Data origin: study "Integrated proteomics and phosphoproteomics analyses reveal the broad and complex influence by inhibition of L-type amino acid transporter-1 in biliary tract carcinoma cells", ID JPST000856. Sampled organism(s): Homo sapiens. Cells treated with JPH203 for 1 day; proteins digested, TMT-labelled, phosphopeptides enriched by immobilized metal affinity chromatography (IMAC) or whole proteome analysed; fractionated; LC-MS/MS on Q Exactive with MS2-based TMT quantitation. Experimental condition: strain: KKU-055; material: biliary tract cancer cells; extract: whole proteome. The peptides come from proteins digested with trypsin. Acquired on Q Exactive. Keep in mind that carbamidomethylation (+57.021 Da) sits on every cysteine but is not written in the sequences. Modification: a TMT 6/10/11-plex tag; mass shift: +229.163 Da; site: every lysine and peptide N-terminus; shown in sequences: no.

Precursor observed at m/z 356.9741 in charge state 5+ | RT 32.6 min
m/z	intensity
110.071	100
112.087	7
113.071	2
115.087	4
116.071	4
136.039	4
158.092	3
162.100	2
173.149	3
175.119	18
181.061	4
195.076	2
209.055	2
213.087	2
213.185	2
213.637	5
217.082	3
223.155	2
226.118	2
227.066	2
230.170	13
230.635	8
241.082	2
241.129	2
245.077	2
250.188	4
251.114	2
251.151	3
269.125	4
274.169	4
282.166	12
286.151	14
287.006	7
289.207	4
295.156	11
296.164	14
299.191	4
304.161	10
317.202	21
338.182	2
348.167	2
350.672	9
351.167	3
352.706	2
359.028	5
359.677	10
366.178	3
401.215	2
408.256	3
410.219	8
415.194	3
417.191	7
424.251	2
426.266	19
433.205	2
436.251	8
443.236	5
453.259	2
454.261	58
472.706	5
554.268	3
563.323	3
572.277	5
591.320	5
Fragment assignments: 175.12 (y1+ +R), 304.16 (y2+ +E), 230.64 (y3++ +R), 295.16 (y4++ +E), 359.68 (y5++ +E), 417.19 (y6++ +D), 317.20 (b1+ +S), 454.26 (b2+ +H), 591.32 (b3+ +H), 296.16 (b3++), 352.71 (b4++ +L), 410.22 (b5++ +D), 158.09 (y1-NH3+), 286.15 (y2-H2O+), 443.24 (y3-NH3+), 572.28 (y4-NH3+), 350.67 (y5-H2O++), 351.17 (y5-NH3++), 472.71 (y7-H2O++), 436.25 (b2-H2O+), 401.22 (b5-H2O++), 289.21 (a1+), 426.27 (a2+), 563.32 (a3+), 217.08 (internal DE-CO), 223.16 (internal HL-CO), 227.07 (internal DE-H2O), 245.08 (internal DE), 251.15 (internal HL), 366.18 (internal HLD), 415.19 (internal EER), 110.07 (imm H), 112.09 (imm R-NH3), 230.17 (cleaved tag)
Proposed peptide: SHHLDEDEERER [0.99]
Modified residues: only the fixed ones; Molecular formula: C69[13C]4H114N23[15N]O28; Explained intensity: 80%; Cleavages seen: 11 of 11; Neutral mass: 1779.834 Da; Order not shown by the fragments: none